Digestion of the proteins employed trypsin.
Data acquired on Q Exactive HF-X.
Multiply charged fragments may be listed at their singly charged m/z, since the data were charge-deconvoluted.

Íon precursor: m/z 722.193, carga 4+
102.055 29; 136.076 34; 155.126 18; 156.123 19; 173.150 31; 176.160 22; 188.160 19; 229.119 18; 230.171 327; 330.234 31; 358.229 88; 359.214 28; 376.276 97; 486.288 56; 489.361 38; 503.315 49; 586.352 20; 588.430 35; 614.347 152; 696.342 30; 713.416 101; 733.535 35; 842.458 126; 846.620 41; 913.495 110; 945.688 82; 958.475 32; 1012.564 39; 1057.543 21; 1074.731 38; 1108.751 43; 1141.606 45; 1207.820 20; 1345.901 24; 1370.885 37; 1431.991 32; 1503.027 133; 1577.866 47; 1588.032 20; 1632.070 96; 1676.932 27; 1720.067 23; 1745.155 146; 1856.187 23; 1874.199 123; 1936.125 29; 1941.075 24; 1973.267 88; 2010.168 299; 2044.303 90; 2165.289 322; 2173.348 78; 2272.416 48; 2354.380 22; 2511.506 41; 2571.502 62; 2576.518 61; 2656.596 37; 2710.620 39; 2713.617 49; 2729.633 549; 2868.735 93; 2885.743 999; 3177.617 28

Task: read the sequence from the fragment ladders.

The neutral mass calculated from the precursor m/z 722.193 and charge 4+ is 2884.743 Da.

y ions in order from the C-terminus, measured from water plus a proton (19.018):
y1 376.276: +357.258 = K(+229.16)
y2 733.535: +357.259 = K(+229.16)
y3 846.620: +113.085 = L/I
y4 945.688: +99.068 = V
y5 1074.731: +129.043 = E
y6 1431.991: +357.260 = K(+229.16)
y7 1503.027: +71.036 = A
y8 1632.070: +129.043 = E
y9 1745.155: +113.085 = L/I
y10 1874.199: +129.044 = E
y11 1973.267: +99.068 = V
y12 2044.303: +71.036 = A
y13 2173.348: +129.045 = E
y14 2272.416: +99.068 = V
From the final y ion to the full peptide (MH+): 613.33 = a gap (residues unknown)

Reading the b ions from the N-terminus, with a proton (1.007) as the start:
b1 358.229: +357.222 = Q with the terminal +229.16
b2 486.288: +128.059 = Q
b3 614.347: +128.059 = Q
b4 713.416: +99.069 = V
b5 842.458: +129.042 = E
b6 913.495: +71.037 = A
b7 1012.564: +99.069 = V
b8 1141.606: +129.042 = E
b? 1941.075: +799.469 = a gap (residues unknown)

The peptide matched here is [TMT6plex]-QQQVEAVELEAK[TMT6plex]EVLK[TMT6plex]K[TMT6plex]; its mass is calculated as 2884.741 Da. These steps cannot tell L from I.

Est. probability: 0.99
Fragment matches: 2885.74: precursor, 230.17: tag ion, 614.35: b3, 1745.16: y9, 1503.03: y7, 842.46: b5, 1874.20: y10, 913.50: b6, 713.42: b4, 376.28: y1, 1632.07: y8, 2044.30: y12, 358.23: b1, 1973.27: y11, 945.69: y4, 2173.35: y13, 486.29: b2, 2272.42: y14, 1141.61: b8, 846.62: y3, 2511.51: y16-NH3, 1012.56: b7, 1074.73: y5, 733.54: y2, 1431.99: y6, 330.23: a1, 102.06: immonium E, 1941.08: b13, 1856.19: y10-H2O, 586.35: a3